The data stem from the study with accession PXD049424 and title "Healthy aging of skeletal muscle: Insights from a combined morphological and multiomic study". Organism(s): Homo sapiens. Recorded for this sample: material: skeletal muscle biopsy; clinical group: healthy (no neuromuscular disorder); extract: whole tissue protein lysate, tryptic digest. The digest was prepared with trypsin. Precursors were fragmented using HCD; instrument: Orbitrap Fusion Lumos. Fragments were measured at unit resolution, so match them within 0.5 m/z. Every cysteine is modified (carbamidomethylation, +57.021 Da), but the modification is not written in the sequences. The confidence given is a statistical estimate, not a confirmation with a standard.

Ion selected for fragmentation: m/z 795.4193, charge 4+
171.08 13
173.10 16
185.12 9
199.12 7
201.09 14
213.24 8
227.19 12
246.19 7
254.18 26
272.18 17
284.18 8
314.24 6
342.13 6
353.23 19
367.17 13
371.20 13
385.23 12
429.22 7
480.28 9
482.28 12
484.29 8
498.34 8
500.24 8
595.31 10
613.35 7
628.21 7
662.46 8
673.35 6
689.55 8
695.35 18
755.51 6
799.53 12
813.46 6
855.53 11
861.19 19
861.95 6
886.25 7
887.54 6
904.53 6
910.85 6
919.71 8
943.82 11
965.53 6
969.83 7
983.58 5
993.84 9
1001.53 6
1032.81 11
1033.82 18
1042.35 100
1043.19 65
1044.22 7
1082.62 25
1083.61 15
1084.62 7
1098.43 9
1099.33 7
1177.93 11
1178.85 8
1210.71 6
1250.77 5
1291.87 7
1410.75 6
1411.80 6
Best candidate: AVTVIDPEGTIPTNFNVAEKPADHSLSEVK
Estimated confidence: 0.90
Alternative assignments: none found
Calculated monoisotopic mass: 3177.6194 Da
Mass error: +9.0 ppm
Matched intensity: 48%
Cleavages seen: 17 of 29
Protein: Cardiomyopathy-associated protein 5 (CMYA5, Q8N3K9)
Labelled peaks:
171.08 13 b2
173.10 16 ?
185.12 9 ?
199.12 7 ?
201.09 14 ?
213.24 8 ?
227.19 12 ?
246.19 7 y2
254.18 26 b3-H2O
272.18 17 b3
284.18 8 ?
314.24 6 ?
342.13 6 ?
353.23 19 b4-H2O
367.17 13 ?
371.20 13 b4
385.23 12 ?
429.22 7 ?
480.28 9 ?
482.28 12 ?
484.29 8 b5
498.34 8 ?
500.24 8 ?
595.31 10 ?
613.35 7 ?
628.21 7 ?
662.46 8 y6
673.35 6 ?
689.55 8 ?
695.35 18 y19+++
755.51 6 y14++
799.53 12 y7
813.46 6 ?
855.53 11 ?
861.19 19 y24+++
861.95 6 ?
886.25 7 y16++
887.54 6 ?
904.53 6 ?
910.85 6 ?
919.71 8 ?
943.82 11 ?
965.53 6 b10-H2O
969.83 7 ?
983.58 5 b10
993.84 9 y18++
1001.53 6 ?
1032.81 11 ?
1033.82 18 ?
1042.35 100 y19++
1043.19 65 ?
1044.22 7 ?
1082.62 25 y10
1083.61 15 y10 iso1
1084.62 7 ?
1098.43 9 y20++
1099.33 7 ?
1177.93 11 y22++
1178.85 8 ?
1210.71 6 y11
1250.77 5 ?
1291.87 7 ?
1410.75 6 y13
1411.80 6 y13 iso1